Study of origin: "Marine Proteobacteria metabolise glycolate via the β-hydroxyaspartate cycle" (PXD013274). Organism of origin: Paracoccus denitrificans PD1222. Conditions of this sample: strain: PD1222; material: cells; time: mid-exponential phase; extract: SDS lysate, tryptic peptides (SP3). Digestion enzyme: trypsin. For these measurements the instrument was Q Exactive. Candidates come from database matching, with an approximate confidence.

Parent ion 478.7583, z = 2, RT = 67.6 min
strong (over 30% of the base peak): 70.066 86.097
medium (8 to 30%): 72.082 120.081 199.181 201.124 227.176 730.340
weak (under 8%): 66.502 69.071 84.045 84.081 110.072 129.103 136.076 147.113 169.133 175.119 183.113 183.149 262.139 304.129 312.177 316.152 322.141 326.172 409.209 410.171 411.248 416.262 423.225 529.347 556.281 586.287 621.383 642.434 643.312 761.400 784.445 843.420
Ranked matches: {"ILSSFFDK": "98%"}
Modified residues: none
Calculated monoisotopic mass: 955.5015 Da
Precursor mass error: +0.6 ppm
Share of listed intensity explained: 65%
Cleavages seen: 7 of 7
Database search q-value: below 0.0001
Protein's organism: Paracoccus denitrificans
Order not shown by the fragments: none
Fragment annotation:
84.081  imm K-NH3
86.097  imm L/I
120.081  imm F
129.103  y1-H2O
147.113  y1
183.113  int LS-H2O
199.181  a2
201.124  int LS
227.176  b2
262.139  y2
304.129  int SSF-H2O
322.141  int SSF
409.209  y3
410.171  int FFD
556.281  y4
643.312  y5
730.340  y6
843.420  y7
Probably mixed in: EVPPLDYPLVHR/3 at m/z 478.93, with y1 175.119, y2 312.177, b3 326.172, y3 411.248, b4 423.225, y5 621.383, y6 784.445